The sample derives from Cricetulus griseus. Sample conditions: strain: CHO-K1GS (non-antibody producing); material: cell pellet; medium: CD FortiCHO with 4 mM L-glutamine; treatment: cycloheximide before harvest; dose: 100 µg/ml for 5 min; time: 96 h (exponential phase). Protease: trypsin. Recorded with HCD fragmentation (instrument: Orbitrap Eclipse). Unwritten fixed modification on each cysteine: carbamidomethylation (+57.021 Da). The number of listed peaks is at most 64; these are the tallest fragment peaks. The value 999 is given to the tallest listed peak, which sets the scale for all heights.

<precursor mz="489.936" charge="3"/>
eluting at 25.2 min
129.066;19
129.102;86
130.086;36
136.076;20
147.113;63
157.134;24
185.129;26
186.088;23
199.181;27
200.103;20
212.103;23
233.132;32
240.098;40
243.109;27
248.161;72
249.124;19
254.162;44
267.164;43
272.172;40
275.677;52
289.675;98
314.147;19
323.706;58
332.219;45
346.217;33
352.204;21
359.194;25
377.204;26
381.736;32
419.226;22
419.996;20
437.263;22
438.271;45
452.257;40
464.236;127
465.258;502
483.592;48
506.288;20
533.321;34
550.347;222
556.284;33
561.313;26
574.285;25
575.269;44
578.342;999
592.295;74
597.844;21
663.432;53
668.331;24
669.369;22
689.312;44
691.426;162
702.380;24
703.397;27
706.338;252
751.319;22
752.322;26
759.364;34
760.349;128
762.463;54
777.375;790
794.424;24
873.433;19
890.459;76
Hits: {"RPPNLIANQSETK": "99%"}
PTMs: none; Molecular formula: C62H106N20O21; Theoretical neutral mass: 1466.7841 Da; Share of listed intensity explained: 84%; Backbone bonds with an ion: 10 of 12; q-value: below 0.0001; Precursor neutral mass: 1466.786 Da
Peak assignments: 147.113 is y1, 248.161 is y2, 377.204 is y3, 464.236 is y4, 592.295 is y5, 706.338 is y6, 777.375 is y7, 890.459 is y8, 254.162 is b2, 465.258 is b4, 233.132 is b4 2+, 578.342 is b5, 289.675 is b5 2+, 691.426 is b6, 346.217 is b6 2+, 762.463 is b7, 381.736 is b7 2+, 129.102 is y1-H2O, 130.086 is y1-NH3, 359.194 is y3-H2O, 574.285 is y5-H2O, 575.269 is y5-NH3, 689.312 is y6-NH3, 759.364 is y7-H2O, 760.349 is y7-NH3, 873.433 is y8-NH3, 561.313 is b5-NH3, 437.263 is a4, 550.347 is a5, 663.432 is a6, 157.134 is internal-IA-CO, 185.129 is internal-IA, 186.088 is internal-AN, 212.103 is internal-PN, 243.109 is internal-NQ, 314.147 is internal-ANQ, 438.271 is internal-PNLI